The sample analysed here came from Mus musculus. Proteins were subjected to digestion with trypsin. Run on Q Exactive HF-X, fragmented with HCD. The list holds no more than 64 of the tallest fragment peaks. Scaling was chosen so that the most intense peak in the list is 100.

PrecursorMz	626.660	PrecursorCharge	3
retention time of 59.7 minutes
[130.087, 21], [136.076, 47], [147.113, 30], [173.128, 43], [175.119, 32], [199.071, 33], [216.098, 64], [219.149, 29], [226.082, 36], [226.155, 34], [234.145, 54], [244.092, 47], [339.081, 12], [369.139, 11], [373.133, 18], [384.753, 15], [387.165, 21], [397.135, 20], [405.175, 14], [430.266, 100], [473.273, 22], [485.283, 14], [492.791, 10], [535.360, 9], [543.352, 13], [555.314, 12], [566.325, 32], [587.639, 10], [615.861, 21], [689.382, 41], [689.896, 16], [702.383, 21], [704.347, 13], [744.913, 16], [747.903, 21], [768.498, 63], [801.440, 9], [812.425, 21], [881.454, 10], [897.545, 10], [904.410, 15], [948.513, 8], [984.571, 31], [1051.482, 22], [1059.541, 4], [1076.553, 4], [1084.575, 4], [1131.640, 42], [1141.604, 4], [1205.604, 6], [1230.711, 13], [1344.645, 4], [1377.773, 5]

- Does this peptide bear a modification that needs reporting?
  No reportable modification.

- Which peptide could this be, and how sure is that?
  1) NEEQFVFSEPKIPVSK (0.99)

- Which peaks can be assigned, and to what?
  430.266 = y4, 216.098 = a2, 768.498 = y7, 234.145 = y2, 244.092 = b2, 1131.640 = y10, 226.082 = b2-H2O, 226.155 = internal-PK, 566.325 = y10^2, 984.571 = y9, 147.113 = y1, 387.165 = internal-EQF-H2O, 615.861 = y11^2, 130.087 = y1-NH3, 373.133 = b3, 744.913 = y13-NH3^2, 384.753 = y7^2, 405.175 = internal-EQF, 1230.711 = y11, 543.352 = y5, 897.545 = y8, 492.791 = y9^2, 535.360 = internal-PKIPV, 1377.773 = y12

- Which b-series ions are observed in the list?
  b2 and b3.

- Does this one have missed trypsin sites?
  Missed after K11; count 1.